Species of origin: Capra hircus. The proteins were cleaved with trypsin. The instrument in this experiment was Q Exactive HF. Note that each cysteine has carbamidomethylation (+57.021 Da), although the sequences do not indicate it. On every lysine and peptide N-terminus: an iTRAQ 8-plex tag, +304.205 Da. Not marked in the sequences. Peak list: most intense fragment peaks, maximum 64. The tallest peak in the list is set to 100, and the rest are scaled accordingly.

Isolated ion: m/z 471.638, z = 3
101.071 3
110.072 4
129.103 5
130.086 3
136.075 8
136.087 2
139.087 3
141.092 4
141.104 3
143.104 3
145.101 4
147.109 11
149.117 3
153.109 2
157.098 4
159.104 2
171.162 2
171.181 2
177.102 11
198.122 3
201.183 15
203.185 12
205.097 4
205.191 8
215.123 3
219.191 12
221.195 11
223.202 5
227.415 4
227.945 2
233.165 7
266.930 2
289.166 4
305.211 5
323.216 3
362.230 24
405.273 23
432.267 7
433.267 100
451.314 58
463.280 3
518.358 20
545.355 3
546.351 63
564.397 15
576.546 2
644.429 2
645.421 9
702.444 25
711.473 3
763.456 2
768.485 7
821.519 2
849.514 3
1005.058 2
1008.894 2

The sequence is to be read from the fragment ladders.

Precursor m/z = 471.638, charge = 3+, neutral mass = 1411.892 Da.

y ladder (C-terminus first), start = water + proton (19.018):
y1 451.314: +432.296 = K(+304.21)
y2 564.397: +113.083 = L/I
y3 711.473: +147.076 = F
y4 768.485: +57.012 = G
From: last y ion; to: whole peptide (MH+); difference: 644.41 = an unread stretch

Take a proton (1.007) as the start and read the b series from the N-terminus:
b1 362.230: +361.223 = G with the terminal +304.21
b2 433.267: +71.037 = A
b3 546.351: +113.084 = L/I
b4 645.421: +99.070 = V
b5 702.444: +57.023 = G
b6 849.514: +147.070 = F
Beyond the last b ion, up to the whole peptide (MH+, less water): 545.37 = tentatively K(+304.21) + L/I, order unknown

The matched sequence, GAIVGFLK, has a theoretical mass of 1411.901 Da. The masses do not tell L from I, so that choice is not read from the ladders.

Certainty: 99%
Labelled peaks:
  177.10 internal GF-CO
  205.10 internal GF
  305.21 whole tag
  362.23 b(1)
  405.27 a(2)
  433.27 b(2)
  451.31 y(1)
  518.36 a(3)
  546.35 b(3)
  564.40 y(2)
  645.42 b(4)
  702.44 b(5)
  711.47 y(3)
  768.49 y(4)
  849.51 b(6)